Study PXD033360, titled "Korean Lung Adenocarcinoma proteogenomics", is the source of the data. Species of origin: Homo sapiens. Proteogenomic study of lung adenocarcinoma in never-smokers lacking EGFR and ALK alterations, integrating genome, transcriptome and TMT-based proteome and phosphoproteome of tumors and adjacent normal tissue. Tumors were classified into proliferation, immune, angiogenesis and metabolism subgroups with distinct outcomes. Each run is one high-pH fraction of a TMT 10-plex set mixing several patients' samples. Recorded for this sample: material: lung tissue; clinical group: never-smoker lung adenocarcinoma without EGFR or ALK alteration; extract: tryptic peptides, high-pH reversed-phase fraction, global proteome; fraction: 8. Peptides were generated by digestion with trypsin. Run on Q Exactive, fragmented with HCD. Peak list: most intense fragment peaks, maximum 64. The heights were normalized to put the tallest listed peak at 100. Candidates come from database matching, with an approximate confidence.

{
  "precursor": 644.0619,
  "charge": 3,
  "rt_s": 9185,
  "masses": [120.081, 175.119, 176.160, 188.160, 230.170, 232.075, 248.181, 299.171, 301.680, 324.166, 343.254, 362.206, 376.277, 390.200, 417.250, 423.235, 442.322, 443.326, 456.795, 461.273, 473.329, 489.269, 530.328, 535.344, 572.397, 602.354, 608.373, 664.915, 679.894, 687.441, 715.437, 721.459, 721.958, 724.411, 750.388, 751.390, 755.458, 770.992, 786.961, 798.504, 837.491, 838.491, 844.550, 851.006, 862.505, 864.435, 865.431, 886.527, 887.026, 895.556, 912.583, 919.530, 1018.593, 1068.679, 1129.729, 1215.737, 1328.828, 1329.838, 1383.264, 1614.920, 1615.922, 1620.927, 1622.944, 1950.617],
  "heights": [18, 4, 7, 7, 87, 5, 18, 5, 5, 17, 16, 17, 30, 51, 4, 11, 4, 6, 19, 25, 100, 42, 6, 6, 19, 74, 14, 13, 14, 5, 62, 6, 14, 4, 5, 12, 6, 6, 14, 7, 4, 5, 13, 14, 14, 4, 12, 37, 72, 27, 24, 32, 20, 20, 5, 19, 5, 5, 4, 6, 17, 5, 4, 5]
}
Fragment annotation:
| m/z | ion |
|---|---|
| 376.277 | y1 +K(+229.16) |
| 473.329 | y2 +P |
| 572.397 | y3 +V |
| 912.583 | y6 +PSR |
| 456.795 | y6^2 |
| 1068.679 | y8 +GV |
| 1215.737 | y9 +F |
| 608.373 | y9^2 |
| 1328.828 | y10 +I |
| 664.915 | y10^2 |
| 721.459 | y11^2 +L |
| 770.992 | y12^2 +V |
| 390.200 | b1 +(+229.16)-C(+57.02) |
| 489.269 | b2 +V |
| 602.354 | b3 +L |
| 715.437 | b4 +I |
| 862.505 | b5 +F |
| 919.530 | b6 +G |
| 1018.593 | b7 +V |
| 679.894 | b10^2 +PSR |
| 798.504 | y5-17 |
| 895.556 | y6-17 |
| 362.206 | a1 |
| 461.273 | a2 |
| 687.441 | a4 |
| 417.250 | int. IFGV |
| 120.081 | imm F |
| 230.170 | tag ion |
| 1329.838 | y10 iso1 |
Call: (+229.16)-C(+57.02)VLIFGVPSRVPK(+229.16)
Est. probability: 0.99
Chemical formula: C84[13C]8H154N20[15N]2O20S | Calculated monoisotopic mass: 1929.1640 Da | Precursor mass error: -0.0 ppm | Share of listed intensity explained: 67% | Bonds covered: 10 of 12 | Protein: Delta-aminolevulinic acid dehydratase (ALAD, P13716) | Protein positions: 75-87 | Neutral mass: 1929.164 Da | Order taken from the database: P8-R10